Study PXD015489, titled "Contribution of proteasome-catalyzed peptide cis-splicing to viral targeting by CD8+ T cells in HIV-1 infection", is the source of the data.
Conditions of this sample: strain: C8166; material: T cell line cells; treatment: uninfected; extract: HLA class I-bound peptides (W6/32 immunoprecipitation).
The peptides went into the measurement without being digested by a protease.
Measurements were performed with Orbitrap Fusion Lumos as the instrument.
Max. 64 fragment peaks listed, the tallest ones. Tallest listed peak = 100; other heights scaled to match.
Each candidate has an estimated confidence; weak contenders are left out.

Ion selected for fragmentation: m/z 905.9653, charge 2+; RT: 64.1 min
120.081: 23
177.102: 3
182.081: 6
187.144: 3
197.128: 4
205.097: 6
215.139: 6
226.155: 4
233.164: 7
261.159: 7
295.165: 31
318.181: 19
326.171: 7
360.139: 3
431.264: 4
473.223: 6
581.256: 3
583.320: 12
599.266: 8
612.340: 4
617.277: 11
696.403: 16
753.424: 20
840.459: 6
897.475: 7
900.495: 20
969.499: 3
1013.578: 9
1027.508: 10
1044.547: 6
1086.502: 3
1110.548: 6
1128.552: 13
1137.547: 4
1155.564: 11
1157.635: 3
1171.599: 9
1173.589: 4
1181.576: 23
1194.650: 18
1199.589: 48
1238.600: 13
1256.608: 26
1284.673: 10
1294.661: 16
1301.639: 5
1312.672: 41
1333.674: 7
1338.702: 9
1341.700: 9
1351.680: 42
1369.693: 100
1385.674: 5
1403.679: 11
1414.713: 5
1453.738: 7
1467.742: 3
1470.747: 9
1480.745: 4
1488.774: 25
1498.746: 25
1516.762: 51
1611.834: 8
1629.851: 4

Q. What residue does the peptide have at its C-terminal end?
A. Tyrosine [Y].

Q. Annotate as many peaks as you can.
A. 182.081 [y1 +Y] | 295.165 [y2 +L] | 612.340 [y5 +LGF] | 969.499 [y9] | 1194.650 [y11 +PK] | 1338.702 [y13 +GS] | 1467.742 [y14 +E] | 215.139 [b2 +LT] | 473.223 [b4 +EE] | 617.277 [b6 +GS] | 1027.508 [b10] | 1128.552 [b11 +T] | 1199.589 [b12 +A] | 1312.672 [b13 +L] | 1369.693 [b14 +G] | 1516.762 [b15 +F] | 1629.851 [b16 +L] | 197.128 [b2-H2O] | 326.171 [b3-H2O] | 599.266 [b6-H2O] | 1110.548 [b11-H2O] | 1181.576 [b12-H2O] | 1294.661 [b13-H2O] | 1351.680 [b14-H2O] | 1498.746 [b15-H2O] | 1611.834 [b16-H2O] | 187.144 [a2] | 1171.599 [a12] | 1284.673 [a13] | 1341.700 [a14] | 1488.774 [a15] | 177.102 [internal-GF-CO] | 205.097 [internal-GF] | 226.155 [internal-PK] | 233.164 [internal-FL-CO] | 261.159 [internal-FL] | 318.181 [internal-LGF] | 360.139 [internal-TEE] | 431.264 [internal-LGFL] | 583.320 [internal-PKGQTA] | 120.081 [immonium F]

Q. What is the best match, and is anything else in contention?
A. LTEEGSPKGQTALGFLY - 99%

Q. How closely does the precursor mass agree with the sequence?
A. The computed m/z is 905.9647; the error is therefore +0.6 ppm.

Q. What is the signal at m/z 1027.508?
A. The signal at m/z 1027.508 corresponds to b10, namely the first 10 residues (LTEEGSPKGQ), charge 1+.